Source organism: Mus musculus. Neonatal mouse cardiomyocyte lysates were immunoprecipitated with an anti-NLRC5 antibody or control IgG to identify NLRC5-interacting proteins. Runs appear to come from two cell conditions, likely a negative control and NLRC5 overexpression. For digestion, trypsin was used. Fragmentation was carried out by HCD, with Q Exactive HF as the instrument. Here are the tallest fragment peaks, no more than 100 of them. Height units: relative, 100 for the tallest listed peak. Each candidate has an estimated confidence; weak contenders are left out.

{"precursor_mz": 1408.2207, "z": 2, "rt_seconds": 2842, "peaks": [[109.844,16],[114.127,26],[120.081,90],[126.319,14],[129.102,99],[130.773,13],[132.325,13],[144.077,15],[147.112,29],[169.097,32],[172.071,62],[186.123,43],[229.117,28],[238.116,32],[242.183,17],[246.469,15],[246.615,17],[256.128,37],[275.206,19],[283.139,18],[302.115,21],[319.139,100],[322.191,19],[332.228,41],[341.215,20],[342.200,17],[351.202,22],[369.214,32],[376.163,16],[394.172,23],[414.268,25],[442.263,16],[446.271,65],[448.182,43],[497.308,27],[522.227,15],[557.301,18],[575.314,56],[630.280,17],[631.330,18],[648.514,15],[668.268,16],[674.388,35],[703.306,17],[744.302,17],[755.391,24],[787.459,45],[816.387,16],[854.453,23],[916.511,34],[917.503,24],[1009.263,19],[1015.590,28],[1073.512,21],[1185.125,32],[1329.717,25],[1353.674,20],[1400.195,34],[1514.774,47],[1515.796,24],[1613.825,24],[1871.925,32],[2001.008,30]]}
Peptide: NGFEPASLKEEVGEEAIVELVENGKK
Estimated confidence: 99%
Mods: none; Formula: C123H199N31O44; Theoretical neutral mass: 2814.4287 Da; Precursor mass error: -0.7 ppm; Explained intensity: 62%; Organism: Mus musculus; Residues whose order the peaks leave open: N1-G2, P5-S7, E11-I17
Matched peaks:
120.08,imm(F)
129.10,y1-H2O
144.08,a2
147.11,y1
169.10,int(PA)
172.07,b2
186.12,int(GK)
229.12,int(EV)
238.12,int(PAS-H2O)
242.18,int(LK)
256.13,int(PAS)
275.21,y2
302.12,b3-NH3
319.14,b3
332.23,y3
342.20,int(IVE)
369.21,int(PASL)
446.27,y4
448.18,b4
497.31,int(PASLK)
557.30,y5-H2O
575.31,y5
674.39,y6
703.31,b7
787.46,y7
816.39,b8
916.51,y8
1015.59,y9
1073.51,b10
1871.93,y17